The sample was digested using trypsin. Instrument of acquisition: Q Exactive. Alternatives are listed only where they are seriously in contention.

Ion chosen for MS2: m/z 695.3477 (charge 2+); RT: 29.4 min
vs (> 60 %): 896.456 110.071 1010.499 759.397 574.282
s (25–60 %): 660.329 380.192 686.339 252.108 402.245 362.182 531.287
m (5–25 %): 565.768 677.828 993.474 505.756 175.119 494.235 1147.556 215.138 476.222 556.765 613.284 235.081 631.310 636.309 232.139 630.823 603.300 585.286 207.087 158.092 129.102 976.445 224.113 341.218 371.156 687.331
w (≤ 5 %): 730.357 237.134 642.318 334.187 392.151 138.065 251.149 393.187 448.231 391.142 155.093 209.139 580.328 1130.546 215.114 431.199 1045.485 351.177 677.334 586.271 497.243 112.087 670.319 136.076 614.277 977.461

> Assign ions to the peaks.
110.071  imm(H)
112.087  imm(R-NH3)
158.092  y1-NH3
175.119  y1
209.139  int HV-CO
215.114  y2-NH3
215.138  a2
224.113  int HN-CO
232.139  y2
237.134  int HV
251.149  int LH
252.108  int HN
351.177  int NHV
362.182  b3-H2O
380.192  b3
402.245  y4
476.222  b4-H2O
494.235  b4
497.243  y9-NH3++
505.756  y9++
531.287  y5
565.768  y10-NH3++
574.282  y10++
613.284  b5-H2O
630.823  y11++
642.318  y6-H2O
660.329  y6
686.339  parent-H2O++
730.357  b6
759.397  y7
896.456  y8
993.474  y9-NH3
1010.499  y9
1147.556  y10

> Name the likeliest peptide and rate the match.
ELHNHVEEGLGR
Confidence: secure
Alternative assignments: nothing close

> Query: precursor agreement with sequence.
m/z calculated: 695.3471. Resulting error: +0.8 ppm.

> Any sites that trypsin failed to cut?
Zero.